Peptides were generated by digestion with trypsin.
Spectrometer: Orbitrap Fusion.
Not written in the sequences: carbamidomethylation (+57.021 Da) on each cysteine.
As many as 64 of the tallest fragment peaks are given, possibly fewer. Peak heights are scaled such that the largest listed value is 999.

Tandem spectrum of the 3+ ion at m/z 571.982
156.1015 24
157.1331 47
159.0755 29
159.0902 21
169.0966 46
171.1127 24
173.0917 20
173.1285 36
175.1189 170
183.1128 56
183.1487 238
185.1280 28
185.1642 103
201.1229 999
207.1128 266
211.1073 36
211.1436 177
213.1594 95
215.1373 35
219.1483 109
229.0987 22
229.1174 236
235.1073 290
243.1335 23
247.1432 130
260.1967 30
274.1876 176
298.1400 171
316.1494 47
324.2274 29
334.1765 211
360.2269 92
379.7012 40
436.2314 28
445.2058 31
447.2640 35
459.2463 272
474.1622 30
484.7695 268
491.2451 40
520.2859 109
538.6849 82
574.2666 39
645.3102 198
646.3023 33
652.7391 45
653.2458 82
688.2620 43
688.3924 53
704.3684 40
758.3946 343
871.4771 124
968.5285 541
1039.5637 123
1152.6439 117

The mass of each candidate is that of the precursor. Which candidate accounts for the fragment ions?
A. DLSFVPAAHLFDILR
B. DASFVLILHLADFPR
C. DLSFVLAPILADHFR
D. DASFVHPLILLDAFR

(C)

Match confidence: very strong
Interpreted peaks:
- 157.1331: internal-LA-CO
- 169.0966: internal-AP
- 175.1189: y1
- 183.1487: internal-PI-CO
- 185.1280: internal-LA
- 185.1642: internal-VL-CO
- 201.1229: a2
- 207.1128: internal-SF-CO
- 211.1073: b2-H2O
- 211.1436: internal-PI
- 213.1594: internal-VL
- 219.1483: internal-FV-CO
- 229.1174: b2
- 235.1073: internal-SF
- 247.1432: internal-FV
- 298.1400: b3-H2O
- 316.1494: b3
- 324.2274: internal-PIL
- 334.1765: internal-SFV
- 360.2269: internal-FVL
- 379.7012: y6(2+)
- 445.2058: b4-H2O
- 459.2463: y3
- 484.7695: y8(2+)
- 520.2859: y9(2+)
- 574.2666: y4
- 645.3102: y5
- 758.3946: y6
- 871.4771: y7
- 968.5285: y8
- 1039.5637: y9
- 1152.6439: y10